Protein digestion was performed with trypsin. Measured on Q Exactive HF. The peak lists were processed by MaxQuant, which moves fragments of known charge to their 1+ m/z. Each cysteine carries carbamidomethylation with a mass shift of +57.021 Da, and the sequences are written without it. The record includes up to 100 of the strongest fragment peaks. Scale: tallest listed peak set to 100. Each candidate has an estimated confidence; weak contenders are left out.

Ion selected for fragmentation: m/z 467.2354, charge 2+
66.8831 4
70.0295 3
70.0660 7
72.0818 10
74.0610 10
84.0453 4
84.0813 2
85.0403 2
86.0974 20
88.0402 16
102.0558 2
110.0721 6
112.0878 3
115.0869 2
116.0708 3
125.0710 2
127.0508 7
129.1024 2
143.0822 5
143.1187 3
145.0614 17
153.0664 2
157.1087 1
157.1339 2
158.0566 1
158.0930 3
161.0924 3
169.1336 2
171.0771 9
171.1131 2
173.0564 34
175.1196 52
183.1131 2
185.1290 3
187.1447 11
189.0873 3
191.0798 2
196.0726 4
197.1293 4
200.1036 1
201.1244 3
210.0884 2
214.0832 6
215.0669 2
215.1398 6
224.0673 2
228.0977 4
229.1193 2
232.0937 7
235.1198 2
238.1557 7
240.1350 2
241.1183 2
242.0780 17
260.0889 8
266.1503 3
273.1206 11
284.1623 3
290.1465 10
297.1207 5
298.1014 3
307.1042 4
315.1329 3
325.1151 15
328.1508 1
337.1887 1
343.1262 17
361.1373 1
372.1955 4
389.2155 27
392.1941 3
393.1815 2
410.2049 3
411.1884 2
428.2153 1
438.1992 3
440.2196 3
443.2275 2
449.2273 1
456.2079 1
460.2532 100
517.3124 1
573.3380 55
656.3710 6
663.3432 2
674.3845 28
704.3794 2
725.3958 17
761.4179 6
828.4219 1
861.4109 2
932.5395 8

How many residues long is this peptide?
9 residues.

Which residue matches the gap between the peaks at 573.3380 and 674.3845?
Subtraction gives 101.0465, which matches the residue mass of threonine (T) (101.0477).

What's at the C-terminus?
Arginine (R)

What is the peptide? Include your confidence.
#1 DGSTLAVDR (0.99)

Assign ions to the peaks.
175.1196 [y1]; 290.1465 [y2]; 389.2155 [y3]; 460.2532 [y4]; 573.3380 [y5]; 674.3845 [y6]; 761.4179 [y7]; 173.0564 [b2]; 260.0889 [b3]; 361.1373 [b4]; 157.1087 [y1-18]; 158.0930 [y1-17]; 273.1206 [y2-17]; 443.2275 [y4-17]; 656.3710 [y6-18]; 242.0780 [b3-18]; 343.1262 [b4-18]; 456.2079 [b5-18]; 88.0402 [a1]; 145.0614 [a2]; 232.0937 [a3]; 143.1187 [AV-28 internal]; 157.1339 [LA-28 internal]; 161.0924 [ST-28 internal]; 171.0771 [ST-18 internal]; 171.1131 [AV internal]; 185.1290 [LA internal]; 187.1447 [TL-28 internal]; 189.0873 [ST internal]; 197.1293 [TL-18 internal]; 215.1398 [TL internal]; 72.0818 [Imm-V]; 74.0610 [Imm-T]; 86.0974 [Imm-L/I]; 112.0878 [Imm-R-17]